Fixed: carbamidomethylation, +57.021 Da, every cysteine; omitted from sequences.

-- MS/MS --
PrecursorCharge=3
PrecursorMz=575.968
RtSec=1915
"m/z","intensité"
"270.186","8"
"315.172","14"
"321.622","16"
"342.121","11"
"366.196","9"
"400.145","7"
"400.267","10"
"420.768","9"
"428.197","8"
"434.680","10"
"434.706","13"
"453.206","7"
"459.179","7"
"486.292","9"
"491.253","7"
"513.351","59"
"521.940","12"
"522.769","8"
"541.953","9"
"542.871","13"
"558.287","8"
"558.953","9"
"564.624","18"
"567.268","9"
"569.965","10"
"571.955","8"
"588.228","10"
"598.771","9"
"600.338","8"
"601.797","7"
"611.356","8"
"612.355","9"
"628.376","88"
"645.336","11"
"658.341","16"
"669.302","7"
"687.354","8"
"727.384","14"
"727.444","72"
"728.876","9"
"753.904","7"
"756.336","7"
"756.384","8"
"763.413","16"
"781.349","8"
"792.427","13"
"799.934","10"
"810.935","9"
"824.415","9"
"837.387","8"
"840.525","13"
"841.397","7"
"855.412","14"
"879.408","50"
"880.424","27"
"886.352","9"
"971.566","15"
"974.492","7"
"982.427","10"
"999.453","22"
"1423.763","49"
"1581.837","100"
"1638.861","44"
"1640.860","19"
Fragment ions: 321.622: b7 2+; 400.145: b5-H2O; 400.267: y3; 420.768: y7 2+; 434.680: b9-H2O 2+; 453.206: int(DSHL); 486.292: y8 2+; 513.351: y4; 569.965: parent-H2O 3+; 611.356: y10 2+; 628.376: y5; 727.444: y6; 753.904: y13-H2O 2+; 810.935: y15-H2O 2+; 840.525: y7; 971.566: y8; 999.453: b10; 1423.763: y12; 1581.837: y14; 1638.861: y15
Shortlist:
  SGGTDSHLMLVDLRPK - 99%
Modifications: none
Calculated monoisotopic mass: 1724.8880 Da
Explained intensity: 53%
From protein: Serine hydroxymethyltransferase (glyA, Q9A8J6)
Precursor neutral mass: 1724.882 Da
Peptide ends: one end was not made by the enzyme
Residues whose order the peaks leave open: G3-T4, D5-S6, R14-K16

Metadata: Species: Caulobacter vibrioides NA1000. Experimental condition: strain: NA1000; medium: PYE. Enzymatic digestion was performed using trypsin. Measurements were performed with timsTOF Pro as the instrument.